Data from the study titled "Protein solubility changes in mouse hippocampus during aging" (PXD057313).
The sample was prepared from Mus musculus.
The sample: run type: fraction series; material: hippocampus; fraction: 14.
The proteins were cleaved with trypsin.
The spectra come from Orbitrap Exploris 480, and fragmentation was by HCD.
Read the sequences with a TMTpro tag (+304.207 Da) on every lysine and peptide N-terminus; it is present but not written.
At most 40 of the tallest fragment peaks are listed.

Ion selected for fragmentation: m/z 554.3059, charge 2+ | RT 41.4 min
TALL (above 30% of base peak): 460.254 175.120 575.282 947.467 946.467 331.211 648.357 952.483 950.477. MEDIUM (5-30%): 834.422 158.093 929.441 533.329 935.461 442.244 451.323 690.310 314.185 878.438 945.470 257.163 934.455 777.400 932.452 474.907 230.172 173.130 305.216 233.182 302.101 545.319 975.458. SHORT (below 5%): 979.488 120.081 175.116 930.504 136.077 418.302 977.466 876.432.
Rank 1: LDDEGVR
Posterior probability: 0.99
Modified residues: only the fixed ones
Theoretical neutral mass: 1106.5892 Da
Precursor error: +7.2 ppm
Bonds covered: 6 of 6
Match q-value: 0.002
Neutral mass: 1106.597 Da
Order not shown by the fragments: none
Peak identities: 158.093 is y1-NH3; 175.120 is y1; 257.163 is y2-NH3; 302.101 is int(DEG); 305.216 is intact tag; 314.185 is y3-NH3; 331.211 is y3; 418.302 is b1; 442.244 is y4-H2O; 460.254 is y4; 533.329 is b2; 575.282 is y5; 648.357 is b3; 690.310 is y6; 777.400 is b4; 834.422 is b5